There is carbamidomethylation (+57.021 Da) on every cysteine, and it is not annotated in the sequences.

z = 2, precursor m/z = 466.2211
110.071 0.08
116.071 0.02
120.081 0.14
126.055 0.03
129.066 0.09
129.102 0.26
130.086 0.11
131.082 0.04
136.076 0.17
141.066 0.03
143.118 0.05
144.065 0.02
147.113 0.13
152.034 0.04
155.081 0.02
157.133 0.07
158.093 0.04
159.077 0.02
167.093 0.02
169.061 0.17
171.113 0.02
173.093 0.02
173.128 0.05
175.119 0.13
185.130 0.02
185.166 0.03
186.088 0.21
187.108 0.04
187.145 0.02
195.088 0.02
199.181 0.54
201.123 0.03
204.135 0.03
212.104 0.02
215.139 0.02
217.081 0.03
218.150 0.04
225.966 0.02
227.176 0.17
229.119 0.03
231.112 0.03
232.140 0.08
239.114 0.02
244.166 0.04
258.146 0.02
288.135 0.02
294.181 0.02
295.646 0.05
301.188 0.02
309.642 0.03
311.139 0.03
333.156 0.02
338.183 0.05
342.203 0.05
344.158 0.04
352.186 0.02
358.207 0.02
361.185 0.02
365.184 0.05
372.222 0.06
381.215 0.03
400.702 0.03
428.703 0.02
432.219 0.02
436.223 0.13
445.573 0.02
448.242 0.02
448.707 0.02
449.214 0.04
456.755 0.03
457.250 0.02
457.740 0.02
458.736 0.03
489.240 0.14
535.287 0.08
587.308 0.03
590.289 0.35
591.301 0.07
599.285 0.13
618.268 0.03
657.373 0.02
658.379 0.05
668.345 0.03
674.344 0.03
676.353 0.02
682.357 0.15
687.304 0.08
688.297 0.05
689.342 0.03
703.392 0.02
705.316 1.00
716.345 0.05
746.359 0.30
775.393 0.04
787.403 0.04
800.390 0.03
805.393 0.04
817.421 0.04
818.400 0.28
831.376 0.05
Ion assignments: 147.11 = y1, 218.15 = y2, 365.18 = y3, 436.22 = y4, 599.29 = y5, 746.36 = y6, 186.09 = b2, 333.16 = b3, 129.10 = y1-H2O, 130.09 = y1-NH3, 201.12 = y2-NH3, 301.19 = y3-CH4SO, 372.22 = y4-CH4SO, 535.29 = y5-CH4SO, 682.36 = y6-CH4SO, 169.06 = b2-NH3, 158.09 = a2, 120.08 = imm(F), 136.08 = imm(Y)
Peptide: GQFYAM[Oxidation]AK (99%)
Calculated mass: 930.4269 Da
Matched intensity: 30%
Cleavages seen: 6 of 7
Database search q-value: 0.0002
Observed mass: 930.428 Da

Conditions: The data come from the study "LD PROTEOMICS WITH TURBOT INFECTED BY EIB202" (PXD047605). Species of origin: Scophthalmus maximus. Sample conditions: material: liver lipid droplets; time: 48 hours post-injection; treatment: PBS injection (control). The sample was digested using trypsin. Acquisition details: instrument Q Exactive HF, fragmentation HCD.